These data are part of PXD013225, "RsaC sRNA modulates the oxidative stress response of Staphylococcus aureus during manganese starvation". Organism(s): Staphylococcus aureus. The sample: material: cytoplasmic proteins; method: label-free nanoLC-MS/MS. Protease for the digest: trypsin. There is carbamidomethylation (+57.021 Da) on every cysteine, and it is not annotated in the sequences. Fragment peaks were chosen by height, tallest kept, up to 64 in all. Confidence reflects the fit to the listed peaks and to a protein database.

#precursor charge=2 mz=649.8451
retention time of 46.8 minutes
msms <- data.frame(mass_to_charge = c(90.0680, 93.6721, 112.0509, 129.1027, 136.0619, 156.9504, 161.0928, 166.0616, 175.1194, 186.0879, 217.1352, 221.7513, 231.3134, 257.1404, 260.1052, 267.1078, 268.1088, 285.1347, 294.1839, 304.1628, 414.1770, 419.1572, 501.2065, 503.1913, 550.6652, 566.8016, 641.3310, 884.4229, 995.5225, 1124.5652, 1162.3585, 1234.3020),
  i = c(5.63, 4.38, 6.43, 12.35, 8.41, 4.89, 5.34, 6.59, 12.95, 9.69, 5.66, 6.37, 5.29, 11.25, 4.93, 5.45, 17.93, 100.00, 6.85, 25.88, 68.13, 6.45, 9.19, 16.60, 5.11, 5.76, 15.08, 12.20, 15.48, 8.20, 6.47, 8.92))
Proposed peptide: ANLVNRTPEER
Probability: 90%
Modifications: none
Bond coverage: 3 of 10
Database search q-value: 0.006
Order not shown by the fragments: A1-N2, L3-E9
Peaks accounted for:
* 175.12 = y1+
* 186.09 = b2+
* 304.16 = y2+
* 641.33 = precursor-NH3++
* 884.42 = y7-NH3+
* 995.52 = b9+
* 1124.57 = b10+